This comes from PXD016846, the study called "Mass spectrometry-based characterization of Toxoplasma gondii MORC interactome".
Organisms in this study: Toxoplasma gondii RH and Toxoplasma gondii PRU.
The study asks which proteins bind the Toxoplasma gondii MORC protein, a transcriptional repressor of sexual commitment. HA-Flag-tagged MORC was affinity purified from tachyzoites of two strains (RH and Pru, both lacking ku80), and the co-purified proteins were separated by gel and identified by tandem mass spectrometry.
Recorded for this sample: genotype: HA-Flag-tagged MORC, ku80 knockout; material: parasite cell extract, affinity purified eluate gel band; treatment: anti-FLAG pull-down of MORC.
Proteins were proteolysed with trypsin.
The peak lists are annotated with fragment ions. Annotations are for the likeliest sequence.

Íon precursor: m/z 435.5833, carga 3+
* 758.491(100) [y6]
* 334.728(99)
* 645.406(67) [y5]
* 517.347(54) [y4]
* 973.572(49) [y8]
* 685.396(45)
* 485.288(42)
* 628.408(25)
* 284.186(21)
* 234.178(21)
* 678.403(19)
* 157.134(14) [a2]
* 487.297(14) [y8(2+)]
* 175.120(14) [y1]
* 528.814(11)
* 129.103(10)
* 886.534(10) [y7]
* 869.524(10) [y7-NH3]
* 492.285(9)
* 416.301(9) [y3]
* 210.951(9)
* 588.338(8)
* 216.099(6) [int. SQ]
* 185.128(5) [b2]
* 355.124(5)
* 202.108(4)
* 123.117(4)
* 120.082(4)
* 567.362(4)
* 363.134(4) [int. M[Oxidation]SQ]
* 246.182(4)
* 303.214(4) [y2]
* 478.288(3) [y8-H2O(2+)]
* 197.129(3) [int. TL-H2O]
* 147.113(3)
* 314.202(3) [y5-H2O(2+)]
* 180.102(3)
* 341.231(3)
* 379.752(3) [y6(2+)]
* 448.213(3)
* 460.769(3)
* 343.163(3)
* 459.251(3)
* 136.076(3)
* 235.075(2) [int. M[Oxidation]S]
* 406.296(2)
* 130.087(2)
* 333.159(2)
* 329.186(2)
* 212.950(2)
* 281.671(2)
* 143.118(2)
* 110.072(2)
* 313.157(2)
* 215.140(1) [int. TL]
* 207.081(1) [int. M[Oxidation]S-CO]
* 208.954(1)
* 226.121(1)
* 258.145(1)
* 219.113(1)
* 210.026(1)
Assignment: ALM[Oxidation]SQLQTLKR
Probability: 0.99
Mods: oxidation on M3
Calculated monoisotopic mass: 1303.7282 Da
Intensity explained: 49%
Bonds covered: 9 of 10
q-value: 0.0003
Organism: Toxoplasma gondii
Measured neutral mass: 1303.728 Da